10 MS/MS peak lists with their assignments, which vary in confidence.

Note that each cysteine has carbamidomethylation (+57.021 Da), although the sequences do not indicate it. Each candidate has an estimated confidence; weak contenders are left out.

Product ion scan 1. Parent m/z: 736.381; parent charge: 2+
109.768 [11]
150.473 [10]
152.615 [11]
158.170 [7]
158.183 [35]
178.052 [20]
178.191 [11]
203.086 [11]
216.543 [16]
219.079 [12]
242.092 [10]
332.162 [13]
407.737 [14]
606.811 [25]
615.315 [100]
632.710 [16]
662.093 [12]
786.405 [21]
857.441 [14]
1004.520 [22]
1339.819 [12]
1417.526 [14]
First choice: ELPQFATGENLPR (prob. 90%)
Share of listed intensity explained: 44%
What each peak is:
606.81: y11-NH3^2
615.32: b5
786.41: y7
857.44: y8
1004.52: y9

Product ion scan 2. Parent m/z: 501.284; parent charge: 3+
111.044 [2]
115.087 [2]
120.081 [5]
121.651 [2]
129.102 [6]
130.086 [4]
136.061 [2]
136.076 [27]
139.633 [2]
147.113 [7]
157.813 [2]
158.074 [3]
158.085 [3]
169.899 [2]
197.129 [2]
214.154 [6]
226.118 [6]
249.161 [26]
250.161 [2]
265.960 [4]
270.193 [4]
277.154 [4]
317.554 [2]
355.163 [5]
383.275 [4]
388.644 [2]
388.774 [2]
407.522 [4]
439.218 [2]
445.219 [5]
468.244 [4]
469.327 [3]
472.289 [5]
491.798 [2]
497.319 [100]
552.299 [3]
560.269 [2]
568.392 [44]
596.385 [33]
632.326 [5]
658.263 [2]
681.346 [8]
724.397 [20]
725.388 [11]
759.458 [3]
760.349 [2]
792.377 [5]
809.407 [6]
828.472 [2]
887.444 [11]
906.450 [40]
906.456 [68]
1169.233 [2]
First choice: RILNVPQELYEK (prob. 99%)
Share of listed intensity explained: 71%
What each peak is:
129.10: y1-H2O
130.09: y1-NH3
136.08: Imm-Y
147.11: y1
197.13: int(VP)
226.12: int(PQ)
249.16: b4^2
270.19: b2
277.15: int(LY)
355.16: int(PQE)
383.28: b3
439.22: y3
445.22: y7-NH3^2
468.24: int(PQEL)
469.33: a4
497.32: b4
552.30: y4
568.39: a5
596.39: b5
681.35: y5
760.35: int(PQELYE)
792.38: y6-NH3
809.41: y6
906.46: y7

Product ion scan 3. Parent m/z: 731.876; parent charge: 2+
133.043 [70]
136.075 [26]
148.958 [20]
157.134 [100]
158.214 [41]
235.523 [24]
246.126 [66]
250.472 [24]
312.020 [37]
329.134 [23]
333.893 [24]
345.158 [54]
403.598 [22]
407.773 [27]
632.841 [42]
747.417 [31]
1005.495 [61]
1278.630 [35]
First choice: AICIEEIGIWMK (prob. 90%)
Share of listed intensity explained: 48%
What each peak is:
133.04: Imm-C(cam)
157.13: a2
345.16: b3
747.42: y6
1005.50: y8
1278.63: y10

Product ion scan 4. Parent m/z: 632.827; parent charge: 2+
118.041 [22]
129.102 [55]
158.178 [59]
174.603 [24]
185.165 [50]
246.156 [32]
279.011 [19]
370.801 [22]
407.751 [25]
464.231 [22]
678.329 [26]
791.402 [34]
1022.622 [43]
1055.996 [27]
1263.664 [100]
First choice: KAMFANQLDAR (prob. 60%)
What each peak is:
246.16: y2
791.40: b7

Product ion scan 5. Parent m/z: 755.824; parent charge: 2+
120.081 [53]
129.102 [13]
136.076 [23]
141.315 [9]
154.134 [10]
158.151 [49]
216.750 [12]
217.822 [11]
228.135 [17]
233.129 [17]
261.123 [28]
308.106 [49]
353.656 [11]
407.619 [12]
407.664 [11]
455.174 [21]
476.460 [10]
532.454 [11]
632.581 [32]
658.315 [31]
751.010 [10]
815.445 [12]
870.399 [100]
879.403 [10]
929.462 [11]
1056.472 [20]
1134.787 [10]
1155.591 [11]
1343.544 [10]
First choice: FCFWPDSPSPDR (prob. 90%)
Share of listed intensity explained: 44%
What each peak is:
120.08: Imm-F
308.11: b2
455.17: b3
658.32: y6
870.40: y8
1056.47: y9

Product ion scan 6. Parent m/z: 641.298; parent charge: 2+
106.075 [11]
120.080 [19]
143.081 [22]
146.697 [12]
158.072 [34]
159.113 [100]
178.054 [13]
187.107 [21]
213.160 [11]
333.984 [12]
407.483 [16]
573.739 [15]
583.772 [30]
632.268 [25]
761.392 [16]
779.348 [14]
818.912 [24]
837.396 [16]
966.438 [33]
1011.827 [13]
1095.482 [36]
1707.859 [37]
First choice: SVEEFQCLNR (prob. 90%)
Share of listed intensity explained: 42%
What each peak is:
120.08: Imm-F
159.11: a2
187.11: b2
837.40: y6
966.44: y7
1095.48: y8

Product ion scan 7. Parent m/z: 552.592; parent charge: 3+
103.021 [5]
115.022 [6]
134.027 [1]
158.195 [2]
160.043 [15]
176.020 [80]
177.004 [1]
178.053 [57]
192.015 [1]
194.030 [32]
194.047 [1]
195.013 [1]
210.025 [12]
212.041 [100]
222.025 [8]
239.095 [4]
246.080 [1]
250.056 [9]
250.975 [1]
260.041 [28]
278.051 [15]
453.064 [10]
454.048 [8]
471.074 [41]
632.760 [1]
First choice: TFFSLAFCDFCLK (prob. 60%)
What each peak is: -

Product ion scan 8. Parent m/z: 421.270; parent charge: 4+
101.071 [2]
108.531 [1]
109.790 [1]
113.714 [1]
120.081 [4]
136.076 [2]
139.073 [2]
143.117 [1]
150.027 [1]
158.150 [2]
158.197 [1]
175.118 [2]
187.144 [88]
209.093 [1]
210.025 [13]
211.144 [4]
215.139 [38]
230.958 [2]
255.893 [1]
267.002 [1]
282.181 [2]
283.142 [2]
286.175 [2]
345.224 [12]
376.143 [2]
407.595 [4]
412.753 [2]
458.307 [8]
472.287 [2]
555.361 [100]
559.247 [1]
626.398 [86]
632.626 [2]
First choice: EKSIILPKSLISVVR (prob. 60%)
What each peak is:
175.12: y1
286.18: b5^2
555.36: b10^2

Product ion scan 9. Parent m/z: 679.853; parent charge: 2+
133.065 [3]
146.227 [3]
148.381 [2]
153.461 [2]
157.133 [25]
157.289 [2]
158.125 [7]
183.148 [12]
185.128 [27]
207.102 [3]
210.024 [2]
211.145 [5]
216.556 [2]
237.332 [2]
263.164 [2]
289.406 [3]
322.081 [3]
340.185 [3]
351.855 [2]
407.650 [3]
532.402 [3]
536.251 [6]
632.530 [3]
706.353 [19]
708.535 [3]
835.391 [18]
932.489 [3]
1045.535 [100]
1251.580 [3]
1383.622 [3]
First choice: ALEPLEGLETMR (prob. 90%)
Share of listed intensity explained: 79%
What each peak is:
157.13: a2
183.15: int(PL-CO)
185.13: b2
211.15: int(PL)
340.19: int(LEP)
536.25: y4
706.35: y6
835.39: y7
1045.54: y9

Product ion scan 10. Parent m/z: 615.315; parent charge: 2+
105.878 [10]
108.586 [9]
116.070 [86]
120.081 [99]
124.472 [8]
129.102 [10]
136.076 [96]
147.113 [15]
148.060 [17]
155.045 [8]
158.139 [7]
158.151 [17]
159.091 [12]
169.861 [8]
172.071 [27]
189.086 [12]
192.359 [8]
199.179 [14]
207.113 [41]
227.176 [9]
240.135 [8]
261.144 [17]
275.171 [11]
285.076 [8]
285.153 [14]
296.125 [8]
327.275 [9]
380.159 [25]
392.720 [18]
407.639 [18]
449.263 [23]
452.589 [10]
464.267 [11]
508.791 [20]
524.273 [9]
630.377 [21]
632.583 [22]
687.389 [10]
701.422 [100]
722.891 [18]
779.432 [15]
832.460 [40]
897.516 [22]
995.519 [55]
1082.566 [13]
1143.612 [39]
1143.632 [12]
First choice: FSYMAIIEGAK (prob. 99%)
Share of listed intensity explained: 50%
What each peak is:
120.08: Imm-F
129.10: y1-H2O
136.08: Imm-Y
147.11: y1
199.18: int(II-CO)
207.11: a2
227.18: int(II)
275.17: y3
380.16: b3-H2O
630.38: y6
701.42: y7
832.46: y8
995.52: y9
1082.57: y10

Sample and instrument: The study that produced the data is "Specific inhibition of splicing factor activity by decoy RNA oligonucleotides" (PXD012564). The analysed material came from Homo sapiens. Digested with trypsin. The measurements were made on Q Exactive. The software merged each recognised isotope cluster into one peak at charge 1.